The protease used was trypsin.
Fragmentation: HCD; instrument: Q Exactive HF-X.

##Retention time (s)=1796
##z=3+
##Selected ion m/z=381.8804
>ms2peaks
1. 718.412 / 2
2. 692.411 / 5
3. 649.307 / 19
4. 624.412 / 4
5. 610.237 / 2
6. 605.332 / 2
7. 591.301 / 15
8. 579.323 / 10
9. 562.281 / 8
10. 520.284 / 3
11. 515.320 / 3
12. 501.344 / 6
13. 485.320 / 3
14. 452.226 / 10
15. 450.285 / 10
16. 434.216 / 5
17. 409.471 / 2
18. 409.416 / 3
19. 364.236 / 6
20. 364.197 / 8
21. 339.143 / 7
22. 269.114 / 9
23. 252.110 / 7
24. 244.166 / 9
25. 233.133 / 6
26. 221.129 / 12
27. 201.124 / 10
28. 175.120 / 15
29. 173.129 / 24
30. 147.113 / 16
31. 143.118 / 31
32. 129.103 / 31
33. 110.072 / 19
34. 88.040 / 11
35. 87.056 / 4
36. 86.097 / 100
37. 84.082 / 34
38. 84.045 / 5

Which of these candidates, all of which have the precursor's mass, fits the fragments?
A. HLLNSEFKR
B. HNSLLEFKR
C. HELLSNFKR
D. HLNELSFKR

B

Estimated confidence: 0.99
Ion assignments: 84.045: E-H2O immonium; 84.082: K-NH3 immonium; 86.097: L/I immonium; 87.056: N immonium; 110.072: H immonium; 175.120: y1; 252.110: b2; 339.143: b3; 434.216: b4-H2O; 450.285: y3; 452.226: b4; 579.323: y4; 692.411: y5